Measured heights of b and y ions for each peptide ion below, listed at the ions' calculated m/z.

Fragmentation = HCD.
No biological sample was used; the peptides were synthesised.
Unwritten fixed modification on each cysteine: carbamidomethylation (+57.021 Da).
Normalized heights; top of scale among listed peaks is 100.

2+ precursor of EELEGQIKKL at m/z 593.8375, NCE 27
(132.102,8%) (y(1)); (259.092,87%) (b(2))
(260.197,71%) (y(2)); (343.732,4%) (y(6) 2+)
(372.177,19%) (b(3)); (388.292,42%) (y(3))
(408.253,18%) (y(7) 2+); (464.795,81%) (y(8) 2+)
(501.219,11%) (b(4)); (501.376,19%) (y(4))
(528.290,47%) (b(9) 2+); (529.316,28%) (y(9) 2+)
(629.434,7%) (y(5)); (686.299,16%) (b(6))
(686.456,100%) (y(6)); (799.383,18%) (b(7))
(815.499,71%) (y(7)); (927.478,10%) (b(8))
(928.583,83%) (y(8)); (1055.573,8%) (b(9))

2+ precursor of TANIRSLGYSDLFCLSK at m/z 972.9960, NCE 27
(147.113,55%) (y(1)); (234.145,100%) (y(2))
(347.229,55%) (y(3)); (507.260,52%) (y(4))
(556.320,29%) (b(5)); (589.794,39%) (b(11) 2+)
(654.328,43%) (y(5)); (756.436,38%) (b(7))
(767.412,40%) (y(6)); (1178.580,87%) (b(11))
(1189.556,25%) (y(10)); (1291.664,40%) (b(12))
(1438.733,63%) (b(13)); (1598.763,23%) (b(14))

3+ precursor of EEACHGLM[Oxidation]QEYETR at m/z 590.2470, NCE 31
(175.119,11%) (y(1)); (259.092,6%) (b(2))
(276.167,50%) (y(2)); (284.640,5%) (y(4) 2+)
(405.209,26%) (y(3)); (413.190,1%) (y(6) 2+)
(472.684,3%) (b(8) 2+); (486.708,7%) (y(7) 2+)
(568.273,100%) (y(4)); (627.219,1%) (b(5))
(640.290,14%) (y(10) 2+); (684.241,3%) (b(6))
(697.315,48%) (y(5)); (720.306,6%) (y(11) 2+)
(755.824,20%) (y(12) 2+); (797.325,5%) (b(7))
(820.346,3%) (y(13) 2+); (825.374,40%) (y(6))
(944.360,4%) (b(8)); (972.409,6%) (y(7))
(1072.419,1%) (b(9)); (1142.515,6%) (y(9))
(1279.574,1%) (y(10))

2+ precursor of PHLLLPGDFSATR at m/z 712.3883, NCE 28
(175.119,6%) (y(1)); (235.119,100%) (b(2))
(348.203,26%) (b(3)); (461.287,43%) (b(4))
(539.290,5%) (b(10) 2+); (574.371,54%) (b(5))
(581.304,13%) (y(5)); (663.862,19%) (y(12) 2+)
(696.331,3%) (y(6)); (850.405,100%) (y(8))
(963.489,28%) (y(9)); (1076.573,27%) (y(10))
(1077.573,18%) (b(10)); (1189.658,32%) (y(11))

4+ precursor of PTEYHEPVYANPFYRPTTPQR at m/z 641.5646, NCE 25
(175.119,2%) (y(1)); (199.108,7%) (b(2))
(314.640,12%) (b(5) 2+); (328.150,2%) (b(3))
(379.161,43%) (b(6) 2+); (400.230,1%) (y(3))
(421.560,18%) (y(10) 3+); (427.688,17%) (b(7) 2+)
(428.243,2%) (y(7) 2+); (459.574,5%) (y(11) 3+)
(477.222,31%) (b(8) 2+); (491.214,2%) (b(4))
(509.775,4%) (y(8) 2+); (537.607,5%) (y(13) 3+)
(558.753,15%) (b(9) 2+); (570.630,1%) (y(14) 3+)
(583.309,7%) (y(9) 2+); (594.272,16%) (b(10) 2+)
(602.981,74%) (y(15) 3+); (622.293,1%) (b(15) 3+)
(628.273,12%) (b(5)); (631.836,100%) (y(10) 2+)
(645.995,3%) (y(16) 3+); (651.293,13%) (b(11) 2+)
(688.857,30%) (y(11) 2+); (691.682,2%) (y(17) 3+)
(699.378,2%) (y(6)); (724.376,34%) (y(12) 2+)
(746.036,4%) (y(18) 3+); (757.315,31%) (b(6))
(789.050,10%) (y(19) 3+); (805.907,51%) (y(13) 2+)
(822.733,20%) (y(20) 3+); (855.442,7%) (y(14) 2+)
(903.968,41%) (y(15) 2+); (953.436,8%) (b(8))
(968.489,3%) (y(16) 2+); (1116.500,2%) (b(9))
(1187.537,4%) (b(10)); (1301.580,3%) (b(11))

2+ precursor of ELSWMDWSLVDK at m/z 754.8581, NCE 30
(147.113,19%) (y(1)); (243.134,22%) (b(2))
(262.140,37%) (y(2)); (330.166,15%) (b(3))
(361.208,23%) (y(3)); (474.292,11%) (y(4))
(561.324,32%) (y(5)); (590.279,10%) (y(9) 2+)
(747.404,39%) (y(6)); (862.430,78%) (y(7))
(993.471,100%) (y(8)); (1179.550,34%) (y(9))
(1266.582,66%) (y(10))